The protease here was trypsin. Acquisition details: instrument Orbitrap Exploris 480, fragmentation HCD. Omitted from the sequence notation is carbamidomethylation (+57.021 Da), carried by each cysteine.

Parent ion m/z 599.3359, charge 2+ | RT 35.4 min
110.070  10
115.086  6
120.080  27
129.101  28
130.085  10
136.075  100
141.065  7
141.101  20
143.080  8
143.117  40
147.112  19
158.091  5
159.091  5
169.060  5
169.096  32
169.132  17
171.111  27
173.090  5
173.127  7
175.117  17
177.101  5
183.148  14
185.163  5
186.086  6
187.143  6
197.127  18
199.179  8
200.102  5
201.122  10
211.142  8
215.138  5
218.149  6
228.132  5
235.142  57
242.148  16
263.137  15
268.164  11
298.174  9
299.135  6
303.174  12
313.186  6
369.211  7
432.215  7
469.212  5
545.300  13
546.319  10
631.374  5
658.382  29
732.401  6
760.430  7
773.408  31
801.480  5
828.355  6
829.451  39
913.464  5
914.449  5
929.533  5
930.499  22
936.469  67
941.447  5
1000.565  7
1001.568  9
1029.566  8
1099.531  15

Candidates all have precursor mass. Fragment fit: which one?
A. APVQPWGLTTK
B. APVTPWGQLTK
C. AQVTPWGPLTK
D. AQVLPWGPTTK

Chosen: B (APVTPWGQLTK).

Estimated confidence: near certain, 99%
What each peak is: y1+ = 147.112 | y5+ = 546.319 | y6+ = 732.401 | y7+ = 829.451 | y8+ = 930.499 | y9+ = 1029.566 | b2+ = 169.096 | b3+ = 268.164 | b4+ = 369.211 | y1-H2O+ = 129.101 | y1-NH3+ = 130.085 | y8-NH3+ = 913.464 | a2+ = 141.101 | int. PVT = 298.174 | W immonium = 159.091
Another precursor seems to contribute: VYYDLLEQR (2+, m/z 599.81): y1+ = 175.117 | b2+ = 263.137 | y2+ = 303.174 | y3+ = 432.215 | y4+ = 545.300 | y5+ = 658.382 | y6+ = 773.408 | y7+ = 936.469 | y8+ = 1099.531